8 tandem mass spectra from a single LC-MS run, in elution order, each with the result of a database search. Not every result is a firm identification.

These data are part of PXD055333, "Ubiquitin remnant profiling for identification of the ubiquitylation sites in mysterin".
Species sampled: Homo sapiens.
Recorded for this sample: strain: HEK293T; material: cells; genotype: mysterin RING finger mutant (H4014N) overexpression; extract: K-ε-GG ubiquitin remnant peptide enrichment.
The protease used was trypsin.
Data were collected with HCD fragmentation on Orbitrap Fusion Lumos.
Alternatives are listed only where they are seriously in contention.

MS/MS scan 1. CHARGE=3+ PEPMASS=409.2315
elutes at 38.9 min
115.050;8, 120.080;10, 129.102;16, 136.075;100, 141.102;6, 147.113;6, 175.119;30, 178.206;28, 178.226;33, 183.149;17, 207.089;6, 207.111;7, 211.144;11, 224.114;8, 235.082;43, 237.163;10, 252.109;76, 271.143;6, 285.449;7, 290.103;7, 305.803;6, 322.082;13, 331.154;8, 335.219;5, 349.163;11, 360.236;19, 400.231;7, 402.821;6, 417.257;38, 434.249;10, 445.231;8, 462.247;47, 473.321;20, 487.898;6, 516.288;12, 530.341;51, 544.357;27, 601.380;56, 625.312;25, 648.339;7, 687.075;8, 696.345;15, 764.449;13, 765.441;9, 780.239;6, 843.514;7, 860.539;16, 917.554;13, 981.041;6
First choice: NHPLYALK(gg)R
ID confidence: 99%
Mass error: -0.1 ppm
Share of listed intensity explained: 62%
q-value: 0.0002
Interpreted peaks: 136.075: imm(Y), 252.109: b(2), 601.380: y(4), 530.341: y(3), 462.247: b(4), 235.082: b(2)-NH3, 417.257: y(2), 175.119: y(1), 625.312: b(5), 183.149: internal-PL-CO, 696.345: b(6), 764.449: y(5), 349.163: b(3), 211.144: internal-PL, 434.249: a(4), 331.154: b(3)-H2O, 224.114: a(2), 400.231: y(2)-NH3

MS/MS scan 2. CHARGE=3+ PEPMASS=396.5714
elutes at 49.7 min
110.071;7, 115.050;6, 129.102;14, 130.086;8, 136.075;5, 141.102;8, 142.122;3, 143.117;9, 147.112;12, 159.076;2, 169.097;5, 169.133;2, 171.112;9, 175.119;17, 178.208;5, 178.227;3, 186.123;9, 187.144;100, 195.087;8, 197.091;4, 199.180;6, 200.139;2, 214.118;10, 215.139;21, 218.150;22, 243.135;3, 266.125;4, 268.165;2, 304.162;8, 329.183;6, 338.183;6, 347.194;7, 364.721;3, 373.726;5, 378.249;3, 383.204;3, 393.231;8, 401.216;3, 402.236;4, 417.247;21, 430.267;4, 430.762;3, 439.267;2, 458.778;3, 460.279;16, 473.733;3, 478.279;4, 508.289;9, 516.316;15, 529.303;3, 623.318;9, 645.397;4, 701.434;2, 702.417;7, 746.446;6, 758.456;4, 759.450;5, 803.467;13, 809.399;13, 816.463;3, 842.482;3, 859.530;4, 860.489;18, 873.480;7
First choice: TLLGTK(gg)LEAK
ID confidence: 99%
Mass error: +0.2 ppm
Share of listed intensity explained: 55%
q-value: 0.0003
Interpreted peaks: 187.144: a(2), 218.150: y(2), 215.139: b(2), 860.489: y(7), 460.279: y(4), 129.102: y(1)-H2O, 803.467: y(6), 147.112: y(1), 171.112: internal-LG, 143.117: internal-LG-CO, 130.086: y(1)-NH3, 393.231: y(6)-H2O++, 702.417: y(5), 347.194: y(3), 329.183: y(3)-H2O, 402.236: y(6)++, 478.279: y(8)-H2O++, 383.204: internal-GTK(gg)-H2O, 842.482: y(7)-H2O, 401.216: internal-GTK(gg), 243.135: internal-LE, 364.721: b(6)++, 200.139: y(2)-H2O, 159.076: internal-GT

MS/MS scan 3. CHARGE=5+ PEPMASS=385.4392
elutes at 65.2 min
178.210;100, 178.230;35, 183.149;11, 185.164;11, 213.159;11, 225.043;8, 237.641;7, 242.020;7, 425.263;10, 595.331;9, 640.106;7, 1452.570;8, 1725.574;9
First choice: LVIPLVVHSAQK(gg)VHLR
ID confidence: 60%
Interpreted peaks: 213.159: b(2), 185.164: a(2), 425.263: y(3), 595.331: y(9)++

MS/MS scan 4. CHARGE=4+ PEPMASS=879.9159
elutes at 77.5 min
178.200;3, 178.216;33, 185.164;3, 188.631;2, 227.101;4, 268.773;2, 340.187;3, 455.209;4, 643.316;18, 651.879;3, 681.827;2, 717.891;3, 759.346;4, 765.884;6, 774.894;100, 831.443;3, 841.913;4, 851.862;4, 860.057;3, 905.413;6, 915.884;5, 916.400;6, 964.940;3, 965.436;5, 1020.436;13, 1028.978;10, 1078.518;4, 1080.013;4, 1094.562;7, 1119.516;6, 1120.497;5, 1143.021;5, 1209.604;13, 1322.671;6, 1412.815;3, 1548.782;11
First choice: LLPERK(gg)EVEETDEMDQVELVDFDPNQER
ID confidence: 90%
Mass error: -0.5 ppm
Share of listed intensity explained: 24%
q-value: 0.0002
Interpreted peaks: 643.316: y(5), 1020.436: y(8), 1028.978: b(16)++, 905.413: y(7), 1119.516: y(9), 1143.021: b(18)++, 965.436: b(15)++ isotope, 841.913: b(13)++, 1078.518: b(17)++, 964.940: b(15)++, 340.187: internal-LPE

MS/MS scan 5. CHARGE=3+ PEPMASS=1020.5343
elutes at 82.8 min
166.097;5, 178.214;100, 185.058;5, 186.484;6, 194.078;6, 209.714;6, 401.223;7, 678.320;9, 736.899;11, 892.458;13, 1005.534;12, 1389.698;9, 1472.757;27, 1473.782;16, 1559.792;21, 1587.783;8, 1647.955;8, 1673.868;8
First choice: KIEQDTDTK(gg)ITISPLQELTLYNPER
ID confidence: 30%
Next best: K(gg)IEQDTDTKITISPLQELTLYNPER [25%]
Interpreted peaks for the first candidate: 1472.757: y(12), 1559.792: y(13), 892.458: y(7), 1005.534: y(8), 736.899: y(12)++, 678.320: y(5)

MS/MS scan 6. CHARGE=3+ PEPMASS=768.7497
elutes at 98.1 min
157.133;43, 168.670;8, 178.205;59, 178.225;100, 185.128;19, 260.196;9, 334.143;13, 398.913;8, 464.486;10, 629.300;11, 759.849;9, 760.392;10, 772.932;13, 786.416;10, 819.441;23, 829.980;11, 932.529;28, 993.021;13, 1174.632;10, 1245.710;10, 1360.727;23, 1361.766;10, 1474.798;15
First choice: ALEDAFLAIDAK(gg)LTTEEVIK
ID confidence: 90%
Mass error: +0.5 ppm
Share of listed intensity explained: 41%
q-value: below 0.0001
Interpreted peaks: 157.133: a(2), 932.529: y(8), 819.441: y(7), 1360.727: y(11), 185.128: b(2), 772.932: y(13)++, 629.300: b(6)-H2O, 760.392: b(7), 1245.710: y(10), 260.196: y(2)

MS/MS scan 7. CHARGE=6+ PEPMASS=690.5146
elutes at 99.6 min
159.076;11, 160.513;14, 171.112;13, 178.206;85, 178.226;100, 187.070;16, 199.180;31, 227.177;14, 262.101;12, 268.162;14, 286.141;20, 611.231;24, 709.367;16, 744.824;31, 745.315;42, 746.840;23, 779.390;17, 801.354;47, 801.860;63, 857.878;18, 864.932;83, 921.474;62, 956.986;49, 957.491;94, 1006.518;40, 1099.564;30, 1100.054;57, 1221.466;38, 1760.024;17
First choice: SANYC(cam)HTSQGDPIGLILLGEVALGNMYELK(gg)HASHISK
ID confidence: 65%
Next best: SANYC(cam)HTSQGDPIGLILLGEVALGNMYELKHASHISK(gg) [25%]
Interpreted peaks for the first candidate: 957.491: y(16)++ isotope, 864.932: y(14)++, 801.860: b(15)++ isotope, 921.474: y(15)++, 956.986: y(16)++, 801.354: b(15)++, 1006.518: y(17)++, 1221.466: b(11), 199.180: internal-LI-CO, 744.824: b(14)++, 1099.564: y(19)++, 611.231: b(11)++, 286.141: internal-GEV, 779.390: y(12)++, 187.070: internal-GE, 227.177: internal-LI, 171.112: internal-IG, 159.076: b(2)

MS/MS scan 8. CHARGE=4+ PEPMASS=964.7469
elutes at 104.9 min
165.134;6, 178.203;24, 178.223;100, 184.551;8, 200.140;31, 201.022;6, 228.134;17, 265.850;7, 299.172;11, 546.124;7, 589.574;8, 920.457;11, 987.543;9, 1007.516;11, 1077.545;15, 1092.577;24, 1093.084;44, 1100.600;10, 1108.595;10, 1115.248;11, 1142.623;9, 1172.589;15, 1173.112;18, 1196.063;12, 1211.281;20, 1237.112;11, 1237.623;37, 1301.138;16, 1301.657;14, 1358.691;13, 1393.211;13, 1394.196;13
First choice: NIANTLMAK(gg)ALQEC(cam)PNSGILWSEAIFLEARPQR
ID confidence: 60%
Interpreted peaks: 1093.084: y(19)++ isotope, 200.140: a(2), 1092.577: y(19)++, 228.134: b(2), 1301.138: y(22)++, 1172.589: y(20)++, 1393.211: y(24)++, 1237.112: y(21)++, 299.172: b(3)